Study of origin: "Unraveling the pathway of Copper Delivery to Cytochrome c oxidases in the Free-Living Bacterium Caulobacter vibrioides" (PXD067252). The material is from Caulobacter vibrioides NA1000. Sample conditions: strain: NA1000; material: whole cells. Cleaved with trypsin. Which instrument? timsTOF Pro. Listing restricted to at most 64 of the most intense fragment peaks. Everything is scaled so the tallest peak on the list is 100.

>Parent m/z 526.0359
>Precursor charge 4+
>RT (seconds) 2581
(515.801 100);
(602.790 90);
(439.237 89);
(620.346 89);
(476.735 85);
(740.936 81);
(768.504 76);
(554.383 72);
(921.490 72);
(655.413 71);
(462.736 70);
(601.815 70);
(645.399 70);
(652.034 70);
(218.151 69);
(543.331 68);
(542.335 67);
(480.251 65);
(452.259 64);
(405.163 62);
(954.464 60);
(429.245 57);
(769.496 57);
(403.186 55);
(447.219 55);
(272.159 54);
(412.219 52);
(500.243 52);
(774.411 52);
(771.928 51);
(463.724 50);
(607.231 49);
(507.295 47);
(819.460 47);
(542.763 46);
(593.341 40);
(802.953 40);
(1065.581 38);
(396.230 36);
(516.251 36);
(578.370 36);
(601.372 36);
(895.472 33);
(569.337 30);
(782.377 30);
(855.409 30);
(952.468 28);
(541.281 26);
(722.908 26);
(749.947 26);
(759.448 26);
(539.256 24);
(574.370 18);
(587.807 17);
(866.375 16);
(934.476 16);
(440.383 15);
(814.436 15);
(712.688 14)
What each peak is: 740.936 y14-NH3++, 768.504 y7, 655.413 y6, 645.399 y12++, 218.151 y2, 542.335 y5, 429.245 y4, 412.219 y4-NH3
Suggested sequence: MPNNFAHTGLIHLILPNAK
P(correct): 0.90
PTMs: none; Molecular formula: C96H153N27O24S; Calculated mass: 2100.1302 Da; Mass error: -7.5 ppm; Explained intensity: 19%; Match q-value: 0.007; Taxon: Caulobacter vibrioides; Observed mass: 2100.114 Da; Stretches of unproven order: M1-H7, T8-H12, P16-N17, A18-K19